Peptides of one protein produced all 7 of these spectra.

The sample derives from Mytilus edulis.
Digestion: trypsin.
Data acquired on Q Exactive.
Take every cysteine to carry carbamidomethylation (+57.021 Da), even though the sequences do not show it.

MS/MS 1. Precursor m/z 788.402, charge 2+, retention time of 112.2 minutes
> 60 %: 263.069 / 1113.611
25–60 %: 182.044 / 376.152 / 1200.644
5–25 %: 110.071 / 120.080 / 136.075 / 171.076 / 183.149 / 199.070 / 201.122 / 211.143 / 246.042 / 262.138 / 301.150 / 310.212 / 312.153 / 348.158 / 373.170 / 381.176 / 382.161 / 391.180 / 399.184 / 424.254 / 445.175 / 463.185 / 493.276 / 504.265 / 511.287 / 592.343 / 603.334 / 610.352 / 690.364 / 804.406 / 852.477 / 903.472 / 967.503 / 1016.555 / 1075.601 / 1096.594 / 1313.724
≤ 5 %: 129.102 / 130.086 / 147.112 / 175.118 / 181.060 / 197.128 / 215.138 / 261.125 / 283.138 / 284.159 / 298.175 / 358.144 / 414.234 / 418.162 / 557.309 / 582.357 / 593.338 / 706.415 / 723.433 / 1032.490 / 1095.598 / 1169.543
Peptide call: DM(ox)LSPLVNSVIEDK
Match probability: 99%
Assignments: y1-H2O at 129.102, y1-NH3 at 130.086, y1 at 147.112, int PL-CO at 183.149, b2-CH4SO at 199.070, int LS at 201.122, int PL at 211.143, int M(ox)L at 261.125, y2 at 262.138, b2 at 263.069, int VNS-H2O at 283.138, int LSP at 298.175, int VNS at 301.150, int PLV at 310.212, b3-CH4SO at 312.153, a3 at 348.158, b3-H2O at 358.144, y3-H2O at 373.170, b3 at 376.152, y3 at 391.180, b4-CH4SO at 399.184, int LVNS at 414.234, int PLVN at 424.254, b4-H2O at 445.175, b4 at 463.185, y4 at 504.265, int PLVNS at 511.287, y10²⁺ at 557.309, y5 at 603.334, int PLVNSV at 610.352, y6 at 690.364, y7 at 804.406, y8 at 903.472, y9 at 1016.555, y10-H2O at 1095.598, y10-NH3 at 1096.594, y10 at 1113.611, y11 at 1200.644, y12 at 1313.724

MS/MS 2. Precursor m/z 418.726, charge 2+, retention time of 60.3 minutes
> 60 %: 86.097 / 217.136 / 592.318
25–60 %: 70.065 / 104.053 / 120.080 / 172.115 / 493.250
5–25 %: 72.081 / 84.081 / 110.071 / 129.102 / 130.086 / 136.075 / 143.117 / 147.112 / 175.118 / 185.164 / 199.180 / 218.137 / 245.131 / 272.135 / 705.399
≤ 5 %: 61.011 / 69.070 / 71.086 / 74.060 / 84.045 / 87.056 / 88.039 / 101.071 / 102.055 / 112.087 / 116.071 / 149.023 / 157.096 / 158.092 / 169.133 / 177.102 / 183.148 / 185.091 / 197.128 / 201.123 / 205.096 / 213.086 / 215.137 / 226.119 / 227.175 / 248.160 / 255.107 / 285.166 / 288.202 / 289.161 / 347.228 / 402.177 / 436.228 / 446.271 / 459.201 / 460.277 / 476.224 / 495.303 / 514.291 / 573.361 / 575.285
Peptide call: MIVGFNR
Match probability: 99%
Assignments: immonium V at 72.081, immonium L/I at 86.097, immonium N at 87.056, immonium M at 104.053, immonium R-NH3 at 112.087, immonium F at 120.080, int VG-CO at 129.102, int VG at 157.096, y1-NH3 at 158.092, y1 at 175.118, int GF-CO at 177.102, int GF at 205.096, a2 at 217.136, a2+i at 218.137, b2 at 245.131, y2-NH3 at 272.135, y2 at 289.161, y3 at 436.228, y4-NH3 at 476.224, y4 at 493.250, y5 at 592.318, y6 at 705.399

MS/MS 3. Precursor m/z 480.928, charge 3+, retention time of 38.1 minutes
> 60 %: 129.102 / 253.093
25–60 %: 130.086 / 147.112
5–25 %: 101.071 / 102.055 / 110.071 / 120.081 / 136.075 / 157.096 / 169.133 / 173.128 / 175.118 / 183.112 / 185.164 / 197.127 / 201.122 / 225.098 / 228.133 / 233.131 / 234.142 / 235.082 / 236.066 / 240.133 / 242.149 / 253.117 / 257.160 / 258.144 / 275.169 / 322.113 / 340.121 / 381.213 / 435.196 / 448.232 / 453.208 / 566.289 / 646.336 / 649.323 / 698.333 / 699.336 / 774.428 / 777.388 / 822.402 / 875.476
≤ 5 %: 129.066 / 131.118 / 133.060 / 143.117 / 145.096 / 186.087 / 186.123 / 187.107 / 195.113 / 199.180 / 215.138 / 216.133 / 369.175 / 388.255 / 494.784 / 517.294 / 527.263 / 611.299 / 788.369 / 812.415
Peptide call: DHSLLTKEEIQK
Match probability: 99%
Assignments: immonium Q at 101.071, immonium E at 102.055, immonium H at 110.071, y1-H2O at 129.102, y1-NH3 at 130.086, y1 at 147.112, int SL-CO at 173.128, int SL-H2O at 183.112, int LT-H2O at 197.127, int SL at 201.122, int LT at 215.138, a2 at 225.098, b2-H2O at 235.082, int IQ at 242.149, b2 at 253.093, y2-H2O at 257.160, y2-NH3 at 258.144, y2 at 275.169, b3-H2O at 322.113, b3 at 340.121, y3 at 388.255, b4-H2O at 435.196, b4 at 453.208, y8²⁺ at 494.784, y4 at 517.294, b9²⁺ at 527.263, b5 at 566.289, y5 at 646.336, b6-H2O at 649.323, y6 at 774.428, y7 at 875.476

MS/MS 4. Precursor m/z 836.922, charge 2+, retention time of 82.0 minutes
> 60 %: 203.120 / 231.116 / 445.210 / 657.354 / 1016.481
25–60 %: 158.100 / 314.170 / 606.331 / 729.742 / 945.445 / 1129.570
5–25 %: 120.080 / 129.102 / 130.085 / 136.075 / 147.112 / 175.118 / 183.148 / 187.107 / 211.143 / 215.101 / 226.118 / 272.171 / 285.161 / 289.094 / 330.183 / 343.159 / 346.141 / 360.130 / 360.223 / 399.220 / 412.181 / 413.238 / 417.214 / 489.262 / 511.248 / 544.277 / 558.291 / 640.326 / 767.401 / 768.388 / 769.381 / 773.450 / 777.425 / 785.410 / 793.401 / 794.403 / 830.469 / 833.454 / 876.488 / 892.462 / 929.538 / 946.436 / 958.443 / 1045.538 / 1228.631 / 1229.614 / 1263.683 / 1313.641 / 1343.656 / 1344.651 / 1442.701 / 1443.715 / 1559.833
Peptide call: MVVDVIACQPAENVK
Match probability: 99%
Assignments: y1-H2O at 129.102, y1-NH3 at 130.085, y1 at 147.112, int VD-CO at 187.107, a2 at 203.120, int VD at 215.101, int QP at 226.118, b2 at 231.116, int CQ at 289.094, int VVD at 314.170, b3 at 330.183, int ENV at 343.159, int ACQ at 360.130, y3 at 360.223, int DVIA at 399.220, int PAEN at 412.181, int VVDV at 413.238, a4 at 417.214, b4 at 445.210, y4 at 489.262, int PAENV at 511.248, b5 at 544.277, y6-NH3 at 640.326, b6 at 657.354, y7-H2O at 767.401, y7-NH3 at 768.388, y7 at 785.410, y8 at 945.445, b9 at 1016.481, y10 at 1129.570, y11 at 1228.631, y12 at 1343.656, y12+i at 1344.651

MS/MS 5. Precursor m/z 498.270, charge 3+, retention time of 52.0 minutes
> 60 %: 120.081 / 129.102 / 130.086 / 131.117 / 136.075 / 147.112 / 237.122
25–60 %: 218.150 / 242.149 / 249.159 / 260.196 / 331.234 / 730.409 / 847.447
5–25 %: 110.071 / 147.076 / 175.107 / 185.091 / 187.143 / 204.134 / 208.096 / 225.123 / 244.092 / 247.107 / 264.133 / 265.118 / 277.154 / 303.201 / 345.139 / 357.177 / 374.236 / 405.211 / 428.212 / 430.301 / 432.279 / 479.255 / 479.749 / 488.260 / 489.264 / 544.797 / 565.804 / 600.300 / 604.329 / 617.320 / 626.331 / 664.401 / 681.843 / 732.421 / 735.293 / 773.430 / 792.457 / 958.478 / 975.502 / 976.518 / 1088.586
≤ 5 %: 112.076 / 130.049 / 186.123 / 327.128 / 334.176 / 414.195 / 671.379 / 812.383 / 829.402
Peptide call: LQYLQDKGDTAIK
Match probability: 99%
Assignments: y1-H2O at 129.102, y1-NH3 at 130.086, immonium Y at 136.075, y1 at 147.112, int KG at 186.123, b2-NH3 at 225.123, b2 at 242.149, int QD at 244.092, int YL-CO at 249.159, y2 at 260.196, int YL at 277.154, y3 at 331.234, int GDTA at 345.139, int LQD at 357.177, b3 at 405.211, y4 at 432.279, y9-H2O²⁺ at 479.255, y9-NH3²⁺ at 479.749, y9²⁺ at 488.260, y10²⁺ at 544.797, y6 at 604.329, y11²⁺ at 626.331, y12-NH3²⁺ at 681.843, y7 at 732.421, y8 at 847.447, y9-NH3 at 958.478, y9 at 975.502, y10 at 1088.586

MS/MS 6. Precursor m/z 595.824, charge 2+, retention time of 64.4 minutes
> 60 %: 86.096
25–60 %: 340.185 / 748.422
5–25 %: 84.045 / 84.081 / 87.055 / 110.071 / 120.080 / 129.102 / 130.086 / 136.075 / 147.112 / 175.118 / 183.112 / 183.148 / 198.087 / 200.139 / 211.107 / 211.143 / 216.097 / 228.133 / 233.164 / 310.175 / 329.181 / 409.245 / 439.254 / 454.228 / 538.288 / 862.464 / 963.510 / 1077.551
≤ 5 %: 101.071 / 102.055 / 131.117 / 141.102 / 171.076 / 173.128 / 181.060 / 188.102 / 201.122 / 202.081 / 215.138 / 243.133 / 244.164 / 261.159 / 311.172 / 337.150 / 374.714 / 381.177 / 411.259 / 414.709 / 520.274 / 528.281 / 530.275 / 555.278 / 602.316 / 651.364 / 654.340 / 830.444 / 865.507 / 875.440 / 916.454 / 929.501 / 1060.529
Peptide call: INTNPIEVYK
Match probability: 99%
Assignments: immonium E-H2O at 84.045, immonium K-NH3 at 84.081, immonium L/I at 86.096, immonium N at 87.055, immonium E at 102.055, y1-H2O at 129.102, y1-NH3 at 130.086, immonium Y at 136.075, y1 at 147.112, int PI-CO at 183.148, int NT-CO at 188.102, int NT-H2O at 198.087, a2 at 200.139, b2-NH3 at 211.107, int PI at 211.143, int IE-CO at 215.138, int NT at 216.097, b2 at 228.133, int IE at 243.133, y2 at 310.175, b3-H2O at 311.172, b3 at 329.181, int PIE at 340.185, y6²⁺ at 374.714, y3 at 409.245, int PIEV at 439.254, int NPIE at 454.228, y4-H2O at 520.274, y9-H2O²⁺ at 530.275, y4 at 538.288, int PIEVY at 602.316, y5 at 651.364, y6 at 748.422, y7 at 862.464, y8 at 963.510, y9-NH3 at 1060.529, y9 at 1077.551

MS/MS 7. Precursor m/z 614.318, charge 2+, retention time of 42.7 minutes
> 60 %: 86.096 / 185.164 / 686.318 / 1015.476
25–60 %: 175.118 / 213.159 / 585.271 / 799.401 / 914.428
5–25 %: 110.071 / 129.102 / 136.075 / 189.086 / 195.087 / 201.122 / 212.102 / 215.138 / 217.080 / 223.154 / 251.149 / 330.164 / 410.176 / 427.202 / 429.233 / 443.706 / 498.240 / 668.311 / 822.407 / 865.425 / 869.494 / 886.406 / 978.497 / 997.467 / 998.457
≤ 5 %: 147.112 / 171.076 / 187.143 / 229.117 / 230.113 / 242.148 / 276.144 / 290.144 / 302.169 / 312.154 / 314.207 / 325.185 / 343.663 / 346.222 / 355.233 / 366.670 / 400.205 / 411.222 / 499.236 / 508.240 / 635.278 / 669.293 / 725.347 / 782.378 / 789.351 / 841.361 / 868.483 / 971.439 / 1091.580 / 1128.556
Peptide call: VITDITSAHDR
Match probability: 99%
Assignments: immonium L/I at 86.096, immonium H at 110.071, int TS-H2O at 171.076, y1 at 175.118, a2 at 185.164, int IT-CO at 187.143, int TS at 189.086, int DI-CO at 201.122, b2 at 213.159, int IT at 215.138, int TD at 217.080, int DI at 229.117, y2 at 290.144, int ITS at 302.169, int ITD-H2O at 312.154, b3 at 314.207, int ITD at 330.164, y6²⁺ at 343.663, y7²⁺ at 400.205, y3-NH3 at 410.176, b4-H2O at 411.222, y3 at 427.202, b4 at 429.233, y4 at 498.240, y9-H2O²⁺ at 499.236, y9²⁺ at 508.240, y5 at 585.271, y6-H2O at 668.311, y6-NH3 at 669.293, y6 at 686.318, y7-NH3 at 782.378, y7 at 799.401, y8 at 914.428, y9-H2O at 997.467, y9-NH3 at 998.457, y9 at 1015.476, y10 at 1128.556

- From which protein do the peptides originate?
  Ras GTPase-activating-like protein IQGAP1,Ras GTPase-activating-like protein IQGAP3,Ras GTPase-activating-like protein IQGAP2 (MEDL_30399, A0A8S3S8P5).

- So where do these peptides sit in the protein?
  DHSLLTKEEIQK (507-518), VITDITSAHDR (519-529), LQYLQDKGDTAIK (590-602), MIVGFNR (837-843), DMLSPLVNSVIEDK (853-866), INTNPIEVYK (870-879), MVVDVIACQPAENVK (1158-1172).

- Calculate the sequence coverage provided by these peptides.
  Of 1441 residues, they cover 82 (6%).